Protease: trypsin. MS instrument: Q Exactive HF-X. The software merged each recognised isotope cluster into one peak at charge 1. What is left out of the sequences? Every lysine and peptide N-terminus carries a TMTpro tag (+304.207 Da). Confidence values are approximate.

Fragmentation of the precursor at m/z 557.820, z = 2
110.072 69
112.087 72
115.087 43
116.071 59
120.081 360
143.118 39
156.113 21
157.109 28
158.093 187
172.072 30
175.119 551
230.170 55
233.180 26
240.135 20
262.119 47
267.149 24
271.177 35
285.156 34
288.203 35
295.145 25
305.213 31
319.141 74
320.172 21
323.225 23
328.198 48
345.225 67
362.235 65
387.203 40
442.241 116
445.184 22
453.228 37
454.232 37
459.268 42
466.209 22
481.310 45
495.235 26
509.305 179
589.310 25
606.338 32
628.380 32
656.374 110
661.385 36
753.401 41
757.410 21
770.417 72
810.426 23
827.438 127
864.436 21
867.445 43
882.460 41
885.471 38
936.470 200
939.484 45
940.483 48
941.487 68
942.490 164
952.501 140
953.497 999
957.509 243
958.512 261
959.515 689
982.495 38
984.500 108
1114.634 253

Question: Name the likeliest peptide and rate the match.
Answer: GFFNGLR, 99%

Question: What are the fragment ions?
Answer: 112.087 immonium R-NH3; 120.081 immonium F; 157.109 y1-H2O; 158.093 y1-NH3; 175.119 y1; 271.177 y2-NH3; 285.156 int NGL; 288.203 y2; 305.213 whole tag; 319.141 int FNG; 328.198 y3-NH3; 345.225 y3; 362.235 b1; 442.241 y4-NH3; 459.268 y4; 466.209 int FFNG; 481.310 a2; 509.305 b2; 589.310 y5-NH3; 606.338 y5; 628.380 a3; 656.374 b3; 753.401 y6; 770.417 b4; 827.438 b5; 1114.634 p